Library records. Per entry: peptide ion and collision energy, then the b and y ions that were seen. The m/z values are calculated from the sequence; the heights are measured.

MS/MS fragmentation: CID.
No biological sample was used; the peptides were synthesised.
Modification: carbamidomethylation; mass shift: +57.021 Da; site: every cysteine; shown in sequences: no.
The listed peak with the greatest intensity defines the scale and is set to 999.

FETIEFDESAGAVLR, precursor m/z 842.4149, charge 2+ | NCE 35
[1064.537,999] <y10>;
[1193.580,879] <y11>;
[917.469,689] <y9>;
[515.330,559] <y5>;
[673.399,410] <y7>;
[802.442,290] <y8>;
[586.367,280] <y6>;
[387.271,200] <y3>;
[1306.664,170] <y12>;
[1407.711,170] <y13>;
[458.309,160] <y4>;
[704.359,150] <y13++>;
[288.203,130] <y2>;
[378.166,130] <b3>;
[620.293,130] <b5>;
[1169.500,130] <b10>;
[1396.627,130] <b13>;
[882.388,120] <b7>;
[1297.558,120] <b12>;
[277.118,90] <b2>;
[767.361,90] <b6>;
[1011.431,90] <b8>;
[1098.463,80] <b9>;
[1226.521,80] <b11>;
[1509.711,70] <b14>;
[491.250,60] <b4>;
[768.881,30] <y14++>;
[597.293,20] <y11++>;
[653.836,20] <y12++>;
[459.238,10] <y9++>

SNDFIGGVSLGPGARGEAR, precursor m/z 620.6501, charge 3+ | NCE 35
[642.344,999] <y14++>;
[698.886,679] <y15++>;
[829.934,410] <y17++>;
[535.789,340] <y11++>;
[772.421,320] <y16++>;
[435.731,270] <y9++>;
[577.262,240] <b5>;
[464.178,140] <b4>;
[613.834,130] <y13++>;
[317.109,110] <b3>;
[492.273,90] <y10++>;
[585.323,70] <y12++>;
[407.220,60] <y8++>;
[790.373,50] <b8>;
[202.082,30] <b2>;
[246.156,30] <y2>;
[634.283,30] <b6>;
[807.897,30] <b17++>;
[588.321,20] <y5>;
[691.305,20] <b7>;
[714.865,20] <b15++>;
[990.489,20] <b10>;
[294.664,10] <y5++>;
[743.376,10] <b16++>;
[877.405,10] <b9>;
[886.956,10] <y18++>

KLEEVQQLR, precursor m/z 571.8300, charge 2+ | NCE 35
[901.474,999] <y7>;
[1014.558,729] <y8>;
[772.431,470] <y6>;
[544.320,320] <y4>;
[643.389,320] <y5>;
[416.262,120] <y3>;
[242.186,90] <b2>;
[599.340,90] <b5>;
[371.229,70] <b3>;
[968.541,70] <b8>;
[288.203,60] <y2>;
[500.271,60] <b4>;
[727.398,40] <b6>;
[855.457,40] <b7>;
[175.119,30] <y1>;
[507.783,30] <y8++>

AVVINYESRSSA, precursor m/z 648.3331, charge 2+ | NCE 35
[603.809,999] <b11++>;
[516.777,807] <b9++>;
[913.401,711] <y8>;
[1032.547,519] <b9>;
[507.252,480] <y5>;
[563.280,423] <y10++>;
[1026.485,384] <y9>;
[560.293,365] <b10++>;
[799.358,346] <y7>;
[1119.579,346] <b10>;
[612.815,327] <y11++>;
[636.295,269] <y6>;
[270.181,230] <b3>;
[420.220,230] <y4>;
[383.265,173] <b4>;
[497.308,173] <b5>;
[789.414,173] <b7>;
[1125.553,135] <y10>;
[513.746,115] <y9++>;
[264.119,96] <y3>;
[660.372,96] <b6>;
[876.446,77] <b8>;
[400.183,38] <y7++>

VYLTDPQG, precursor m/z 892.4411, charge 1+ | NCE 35
[301.151,999] <y3>;
[592.298,410] <b5>;
[817.409,380] <b7>;
[630.309,280] <y6>;
[517.225,210] <y5>;
[416.178,180] <y4>;
[376.223,50] <b3>;
[689.350,50] <b6>;
[263.139,40] <b2>;
[477.271,20] <b4>;
[793.373,20] <y7>

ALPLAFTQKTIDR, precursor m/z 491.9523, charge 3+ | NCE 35
[645.364,999] <y11++>;
[431.243,629] <y7++>;
[185.128,40] <b2>;
[504.777,20] <y8++>;
[540.296,20] <y9++>;
[596.838,10] <y10++>

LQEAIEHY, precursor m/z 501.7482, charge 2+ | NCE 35
[761.346,999] <y6>;
[242.150,390] <b2>;
[632.304,220] <y5>;
[448.183,120] <y3>;
[561.267,120] <y4>;
[371.193,110] <b3>;
[445.206,100] <y7++>;
[411.211,90] <b7++>;
[442.230,70] <b4>;
[319.140,50] <y2>;
[555.314,50] <b5>;
[821.415,50] <b7>;
[182.081,40] <y1>;
[684.356,20] <b6>;
[889.405,20] <y7>

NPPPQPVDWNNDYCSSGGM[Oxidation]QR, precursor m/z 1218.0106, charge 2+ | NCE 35
[1112.463,999] <y19++>;
[1160.989,400] <y20++>;
[1590.606,90] <y13>;
[1061.414,70] <y9>;
[845.415,40] <b8>;
[1374.607,30] <b12>;
[1705.633,30] <y14>;
[1901.754,30] <y16>;
[898.351,20] <y8>;
[1063.936,20] <y18++>;
[1176.441,20] <y10>;
[1404.527,20] <y12>;
[738.320,10] <y7>;
[951.381,10] <y16++>

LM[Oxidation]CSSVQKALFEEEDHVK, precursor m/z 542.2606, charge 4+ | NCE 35
[635.972,999] <y16+++>;
[684.984,440] <y17+++>;
[524.607,300] <y13+++>;
[627.310,220] <y5>;
[756.352,210] <y6>;
[641.320,180] <b11++>;
[498.267,150] <y4>;
[672.843,140] <y11++>;
[511.244,120] <b9++>;
[573.277,110] <y9++>;
[705.841,110] <b12++>;
[582.628,100] <y15+++>;
[516.735,90] <y8++>;
[567.786,80] <b10++>;
[673.977,80] <b17+++>;
[829.923,80] <y14++>;
[885.395,80] <y7>;
[736.873,70] <y12++>;
[261.127,60] <b2>;
[508.189,60] <b4>;
[553.618,60] <y14+++>;
[595.221,60] <b5>;
[608.796,60] <y10++>;
[383.240,50] <y3>;
[491.584,50] <y12+++>;
[694.290,50] <b6>;
[786.407,50] <y13++>;
[822.348,50] <b7>;
[1032.463,50] <y8>;
[443.201,40] <y7++>;
[475.725,40] <b8++>;
[770.363,40] <b13++>;
[378.680,30] <y6++>;
[421.157,30] <b3>;
[873.439,30] <y15++>;
[246.181,20] <y2>;
[249.637,20] <y4++>;
[314.158,20] <y5++>;
[406.200,20] <y10+++>;
[448.898,20] <y11+++>;
[892.398,20] <b15++>;
[1021.481,20] <b9>;
[382.521,10] <y9+++>

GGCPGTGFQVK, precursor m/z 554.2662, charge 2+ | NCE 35
[833.452,999] <y8>;
[275.081,340] <b3>;
[497.245,290] <y9++>;
[578.330,90] <y5>;
[961.420,80] <b10>;
[417.229,70] <y8++>;
[521.308,60] <y4>;
[530.203,60] <b6>;
[862.351,40] <b9>;
[679.377,30] <y6>;
[736.399,30] <y7>;
[246.181,20] <y2>;
[374.240,20] <y3>;
[429.155,20] <b5>;
[525.755,20] <y10++>;
[587.224,20] <b7>;
[734.293,20] <b8>;
[372.134,10] <b4>

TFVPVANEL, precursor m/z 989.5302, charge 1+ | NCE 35
[642.346,999] <y6>;
[858.436,320] <b8>;
[741.414,180] <y7>;
[615.350,90] <b6>;
[544.313,60] <b5>;
[729.393,40] <b7>;
[445.245,20] <b4>;
[446.225,20] <y4>;
[545.293,10] <y5>

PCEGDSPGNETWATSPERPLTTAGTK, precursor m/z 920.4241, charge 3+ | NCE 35
[1101.045,999] <y21++>;
[1057.529,889] <y20++>;
[1251.591,519] <y24++>;
[1187.069,370] <y23++>;
[986.411,310] <b18++>;
[559.182,250] <b5>;
[858.949,180] <y16++>;
[1009.003,140] <y19++>;
[1158.559,140] <y22++>;
[715.386,110] <y14++>;
[1170.648,90] <y11>;
[1331.606,90] <y25++>;
[788.451,80] <y8>;
[629.344,70] <y12++>;
[646.214,70] <b6>;
[808.426,70] <y15++>;
[1091.479,70] <b20++>;
[387.133,60] <b3>;
[679.867,60] <y13++>;
[980.492,60] <y18++>;
[444.155,50] <b4>;
[472.780,50] <y9++>;
[585.828,50] <y11++>;
[800.288,50] <b8>;
[944.552,50] <y9>;
[1257.680,50] <y12>;
[578.314,40] <y6>;
[743.266,40] <b7>;
[1073.595,40] <y10>;
[1043.373,30] <b10>;
[1358.727,30] <y13>;
[1429.765,30] <y14>;
[477.267,20] <y5>;
[691.398,20] <y7>;
[1034.937,20] <b19++>;
[1144.421,20] <b11>;
[1192.527,20] <b22++>;
[1228.045,20] <b23++>;
[1256.556,20] <b24++>;
[1307.080,20] <b25++>;
[289.661,10] <y6++>;
[376.219,10] <y4>;
[537.301,10] <y10++>;
[1330.500,10] <b12>;
[1502.585,10] <b14>